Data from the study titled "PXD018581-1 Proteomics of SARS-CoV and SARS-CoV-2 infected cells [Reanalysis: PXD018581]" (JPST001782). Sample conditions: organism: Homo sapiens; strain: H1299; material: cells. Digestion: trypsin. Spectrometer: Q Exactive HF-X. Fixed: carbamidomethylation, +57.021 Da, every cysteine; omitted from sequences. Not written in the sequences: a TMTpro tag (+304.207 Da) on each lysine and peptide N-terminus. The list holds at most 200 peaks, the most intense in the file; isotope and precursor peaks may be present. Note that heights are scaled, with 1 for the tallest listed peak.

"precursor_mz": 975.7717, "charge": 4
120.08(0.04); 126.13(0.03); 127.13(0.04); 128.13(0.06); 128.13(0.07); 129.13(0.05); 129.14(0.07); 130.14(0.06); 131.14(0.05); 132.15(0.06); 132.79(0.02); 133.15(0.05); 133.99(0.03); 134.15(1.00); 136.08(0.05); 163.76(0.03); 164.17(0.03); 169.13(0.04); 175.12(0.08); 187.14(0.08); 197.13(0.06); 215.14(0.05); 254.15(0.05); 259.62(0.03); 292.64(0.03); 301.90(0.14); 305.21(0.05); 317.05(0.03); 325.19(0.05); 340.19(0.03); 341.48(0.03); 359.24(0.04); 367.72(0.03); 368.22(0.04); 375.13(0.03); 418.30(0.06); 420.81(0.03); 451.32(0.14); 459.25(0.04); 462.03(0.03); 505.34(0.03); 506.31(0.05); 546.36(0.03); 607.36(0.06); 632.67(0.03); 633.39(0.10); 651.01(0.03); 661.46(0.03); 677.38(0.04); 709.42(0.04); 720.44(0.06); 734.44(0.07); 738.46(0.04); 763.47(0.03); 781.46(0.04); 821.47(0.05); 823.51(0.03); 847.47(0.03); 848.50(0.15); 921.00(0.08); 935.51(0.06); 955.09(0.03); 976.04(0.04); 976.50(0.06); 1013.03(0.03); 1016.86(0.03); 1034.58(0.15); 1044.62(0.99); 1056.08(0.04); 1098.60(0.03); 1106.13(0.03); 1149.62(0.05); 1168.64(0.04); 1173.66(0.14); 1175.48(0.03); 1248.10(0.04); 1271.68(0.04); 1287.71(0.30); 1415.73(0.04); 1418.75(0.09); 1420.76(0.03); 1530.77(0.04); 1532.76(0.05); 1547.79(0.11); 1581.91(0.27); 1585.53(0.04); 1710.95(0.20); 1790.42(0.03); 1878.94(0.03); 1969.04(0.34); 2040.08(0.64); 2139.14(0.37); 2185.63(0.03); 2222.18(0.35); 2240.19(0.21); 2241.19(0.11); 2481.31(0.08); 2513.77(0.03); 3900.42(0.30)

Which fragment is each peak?
- F immonium, 120.08
- reporter, 126.13
- reporter, 127.13
- reporter, 128.13
- reporter, 128.13
- reporter, 129.13
- reporter, 129.14
- reporter, 130.14
- reporter, 131.14
- reporter, 132.15
- reporter, 133.15
- reporter, 134.15
- int. PV-CO, 169.13
- y1+, 175.12
- int. TI-CO, 187.14
- int. PV, 197.13
- int. TI, 215.14
- tag ion, 305.21
- int. PVQ, 325.19
- y3+, 359.24
- int. EMN, 375.13
- b1+, 418.30
- b2+, 505.34
- y4+, 506.31
- y5+, 607.36
- b3+, 633.39
- int. DKE, 677.38
- y6+, 720.44
- b4+, 734.44
- b5+, 821.47
- b10-NH3++, 847.47
- y7+, 848.50
- b6+, 935.51
- b7+, 1034.58
- y9+, 1044.62
- b8+, 1149.62
- y10+, 1173.66
- y11+, 1287.71
- y12+, 1418.75
- y13-NH3+, 1530.77
- y13+, 1547.79
- b9+, 1581.91
- b10+, 1710.95
- b12+, 1969.04
- b13+, 2040.08
- b14+, 2139.14
- b15-H2O+, 2222.18
- b15+, 2240.19
- b15+ 13C, 2241.19

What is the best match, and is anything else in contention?
LSQTSNVDKEEEAVTIEMNEPVQLTFALR, firm

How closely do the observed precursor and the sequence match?
Computed m/z 975.7694, giving +2.4 ppm error.

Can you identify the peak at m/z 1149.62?
m/z 1149.62, ion b8+, the first 8 residues (LSQTSNVD), charge 1+.

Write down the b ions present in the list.
b1, b2, b3, b4, b5, b6, b7, b8, b9, b10, b12, b13, b14 and b15.